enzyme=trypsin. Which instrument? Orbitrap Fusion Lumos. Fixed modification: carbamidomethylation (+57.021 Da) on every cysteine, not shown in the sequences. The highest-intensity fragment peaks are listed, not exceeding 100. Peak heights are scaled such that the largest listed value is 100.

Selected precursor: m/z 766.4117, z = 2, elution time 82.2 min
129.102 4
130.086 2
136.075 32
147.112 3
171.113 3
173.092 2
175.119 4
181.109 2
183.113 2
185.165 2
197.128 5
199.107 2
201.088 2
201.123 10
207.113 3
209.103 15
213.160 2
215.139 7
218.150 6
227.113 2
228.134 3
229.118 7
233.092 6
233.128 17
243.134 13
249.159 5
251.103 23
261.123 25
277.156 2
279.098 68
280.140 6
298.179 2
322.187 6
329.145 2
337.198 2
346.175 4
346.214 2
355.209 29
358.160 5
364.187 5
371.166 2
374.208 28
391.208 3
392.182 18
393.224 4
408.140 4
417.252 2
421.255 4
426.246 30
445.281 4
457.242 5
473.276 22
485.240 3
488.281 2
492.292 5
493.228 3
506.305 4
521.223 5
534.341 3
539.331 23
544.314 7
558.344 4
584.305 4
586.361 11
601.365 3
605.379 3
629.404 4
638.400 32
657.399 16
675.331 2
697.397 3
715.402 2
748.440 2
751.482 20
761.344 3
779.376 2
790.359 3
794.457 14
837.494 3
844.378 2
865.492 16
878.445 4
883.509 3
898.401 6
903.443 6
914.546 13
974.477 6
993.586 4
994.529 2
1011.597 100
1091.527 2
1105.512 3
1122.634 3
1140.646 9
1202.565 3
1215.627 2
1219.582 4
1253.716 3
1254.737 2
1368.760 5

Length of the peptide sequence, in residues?
The peptide is 13 residues long.

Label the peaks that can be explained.
147.112 = y1, 218.150 = y2, 355.209 = y3, 426.246 = y4, 539.331 = y5, 638.400 = y6, 751.482 = y7, 914.546 = y8, 1011.597 = y9, 506.305 = y9^2, 1140.646 = y10, 1253.716 = y11, 1368.760 = y12, 279.098 = b2, 392.182 = b3, 521.223 = b4, 129.102 = y1-H2O, 130.086 = y1-NH3, 201.123 = y2-NH3, 337.198 = y3-H2O, 1122.634 = y10-H2O, 251.103 = a2, 364.187 = a3, 493.228 = a4, 181.109 = internal AH-CO, 185.165 = internal IV-CO, 209.103 = internal AH, 213.160 = internal IV, 215.139 = internal LE-CO, 229.118 = internal DL, 233.128 = internal PY-CO, 243.134 = internal LE, 249.159 = internal YI-CO, 261.123 = internal PY, 277.156 = internal YI, 280.140 = internal AHA, 322.187 = internal IAH, 358.160 = internal DLE, 374.208 = internal PYI, 393.224 = internal IAHA, 421.255 = internal VIAH, 473.276 = internal PYIV, 586.361 = internal PYIVI, 657.399 = internal PYIVIA, 136.075 = immonium Y

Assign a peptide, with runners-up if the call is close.
  YDLEPYIVIAHAK | 0.99

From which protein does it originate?
Fibrous sheath-interacting protein 2 (g.27574, A0A1B6EJS3, Cuerna arida), residues 405 to 417.